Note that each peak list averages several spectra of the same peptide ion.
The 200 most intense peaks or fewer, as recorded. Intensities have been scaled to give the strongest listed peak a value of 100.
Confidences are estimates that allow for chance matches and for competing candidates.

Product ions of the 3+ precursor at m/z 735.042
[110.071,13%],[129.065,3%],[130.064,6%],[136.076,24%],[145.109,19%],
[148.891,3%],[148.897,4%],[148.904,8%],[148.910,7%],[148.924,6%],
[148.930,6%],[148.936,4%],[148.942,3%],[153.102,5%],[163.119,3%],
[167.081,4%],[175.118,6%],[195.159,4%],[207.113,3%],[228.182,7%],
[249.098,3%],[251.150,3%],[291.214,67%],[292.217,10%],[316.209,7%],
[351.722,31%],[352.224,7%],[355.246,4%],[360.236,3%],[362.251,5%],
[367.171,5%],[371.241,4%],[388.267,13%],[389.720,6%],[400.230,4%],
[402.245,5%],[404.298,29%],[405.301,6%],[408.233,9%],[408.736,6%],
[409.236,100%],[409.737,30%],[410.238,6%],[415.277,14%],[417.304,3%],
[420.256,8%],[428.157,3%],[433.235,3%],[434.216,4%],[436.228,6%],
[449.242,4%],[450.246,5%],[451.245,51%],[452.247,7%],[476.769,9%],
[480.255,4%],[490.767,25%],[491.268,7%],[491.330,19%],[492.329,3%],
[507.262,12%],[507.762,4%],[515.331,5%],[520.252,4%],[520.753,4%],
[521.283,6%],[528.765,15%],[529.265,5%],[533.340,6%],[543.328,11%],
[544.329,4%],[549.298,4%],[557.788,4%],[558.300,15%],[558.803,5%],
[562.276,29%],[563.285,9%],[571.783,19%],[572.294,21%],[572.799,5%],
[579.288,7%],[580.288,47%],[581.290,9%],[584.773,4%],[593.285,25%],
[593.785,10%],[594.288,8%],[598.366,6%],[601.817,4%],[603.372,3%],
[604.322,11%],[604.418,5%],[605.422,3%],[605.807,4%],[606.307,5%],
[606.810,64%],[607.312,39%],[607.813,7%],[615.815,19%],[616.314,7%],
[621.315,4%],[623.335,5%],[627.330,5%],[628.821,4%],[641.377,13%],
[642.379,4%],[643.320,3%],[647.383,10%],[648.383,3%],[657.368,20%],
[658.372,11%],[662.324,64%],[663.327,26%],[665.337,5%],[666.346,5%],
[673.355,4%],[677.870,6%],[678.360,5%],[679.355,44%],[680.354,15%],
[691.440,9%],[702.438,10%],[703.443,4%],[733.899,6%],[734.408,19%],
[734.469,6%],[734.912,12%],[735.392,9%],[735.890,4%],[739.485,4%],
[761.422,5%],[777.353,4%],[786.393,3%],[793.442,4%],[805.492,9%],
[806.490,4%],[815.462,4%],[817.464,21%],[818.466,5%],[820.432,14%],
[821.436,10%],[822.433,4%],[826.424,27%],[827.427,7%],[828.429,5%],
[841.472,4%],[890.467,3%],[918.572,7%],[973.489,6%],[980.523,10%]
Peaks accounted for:
m/z 136.076: imm Y
m/z 145.109: whole tag
m/z 291.214: y_1
m/z 292.217: y_1 M+1
m/z 351.722: b_4(2+)
m/z 352.224: b_4(2+) M+1
m/z 400.230: b_5-18(2+)
m/z 409.236: b_5(2+)
m/z 409.737: b_5(2+) M+1
m/z 410.238: b_5(2+) M+2
m/z 417.304: b_1
m/z 433.235: y_2-18
m/z 434.216: y_2-17
m/z 451.245: y_2
m/z 452.247: y_2 M+1
m/z 490.767: b_6(2+)
m/z 491.268: b_6(2+) M+1
m/z 562.276: y_3-18
m/z 563.285: y_3-18 M+1
m/z 572.294: b_7(2+)
m/z 572.799: b_7(2+) M+1
m/z 580.288: y_3
m/z 581.290: y_3 M+1
m/z 606.810: b_8-18(2+)
m/z 607.312: b_8-18(2+) M+1
m/z 607.813: b_8-18(2+) M+2
m/z 615.815: b_8(2+)
m/z 616.314: b_8(2+) M+1
m/z 662.324: y_4-17
m/z 663.327: y_4-17 M+1
m/z 679.355: y_4
m/z 680.354: y_4 M+1
m/z 702.438: b_4
m/z 703.443: b_4 M+1
m/z 817.464: b_5
m/z 818.466: b_5 M+1
m/z 826.424: y_5
m/z 827.427: y_5 M+1
m/z 828.429: y_5 M+2
m/z 973.489: y_6
m/z 980.523: b_6
Candidates, best first:
- [iTRAQ4plex]-K[iTRAQ4plex]IGDDYYSFFVEC[Carbamidomethyl]K[iTRAQ4plex]	99%
Modifications: an iTRAQ 4-plex tag on the N-terminus, an iTRAQ 4-plex tag on K1, carbamidomethylation on C13 and an iTRAQ 4-plex tag on K14; Monoisotopic mass: 2202.1033 Da; Bonds covered: 11 of 13

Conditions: Taxon: Plasmodium falciparum. Tandem mass spectra were obtained by HCD.